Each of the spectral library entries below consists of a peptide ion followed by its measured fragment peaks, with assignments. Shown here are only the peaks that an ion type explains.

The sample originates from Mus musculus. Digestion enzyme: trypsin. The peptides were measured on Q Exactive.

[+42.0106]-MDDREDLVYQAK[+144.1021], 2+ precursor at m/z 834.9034
101.0713:8.8% = imm. Q
102.0553:8.9% = imm. E
104.0535:13.3% = imm. M
112.0876:11.3% = imm. R-NH3
136.0762:51.0% = imm. Y
145.1095:52.1% = intact tag
146.0639:15.5% = a1
174.0589:25.6% = b1
289.0858:7.9% = b2
291.2146:100.0% = y1
362.2523:40.6% = y2
401.1787:15.1% = internal DRE
457.2300:6.5% = internal EDLV
473.2846:17.8% = y3-NH3
516.2054:20.1% = internal DDRE
653.3756:10.7% = y4
804.2839:62.1% = b6
917.3685:17.1% = b7
1016.4365:7.5% = b8
Assignment confidence: very strong

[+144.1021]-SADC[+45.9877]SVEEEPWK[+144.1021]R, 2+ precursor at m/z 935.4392
102.0555:3.3% = imm. E
145.1093:28.4% = intact tag
158.0924:5.2% = y1-NH3
175.1189:35.6% = y1
204.1450:13.1% = a1
232.1401:26.3% = b1
275.1821:6.7% = a2
303.1778:13.0% = b2
418.2054:100.0% = b3
430.2889:8.2% = y2-NH3
447.3165:8.3% = y2
539.2069:3.9% = a4
556.3357:10.2% = internal PWK[+144.1021]
567.2025:15.2% = b4
626.2405:7.1% = a5
636.2233:22.8% = b5-H2O
654.2343:20.5% = b5
685.3785:4.4% = internal EPWK[+144.1021]
713.4213:23.9% = y4-NH3
725.3086:5.1% = a6
730.4483:90.4% = y4
735.2916:10.5% = b6-H2O
753.3037:5.2% = b6
841.4791:7.7% = y5-H2O
859.4912:16.5% = y5
882.3450:10.6% = b7
988.5330:17.7% = y6
1011.3843:4.5% = b8
1099.5621:6.2% = y7-H2O
1117.5754:21.0% = y7
1216.6465:11.0% = y8
1303.6760:12.0% = y9
1452.6710:19.7% = y10
1567.6948:4.5% = y11
1638.7388:6.0% = y12
1869.8705:4.5% = p
Assignment confidence: very strong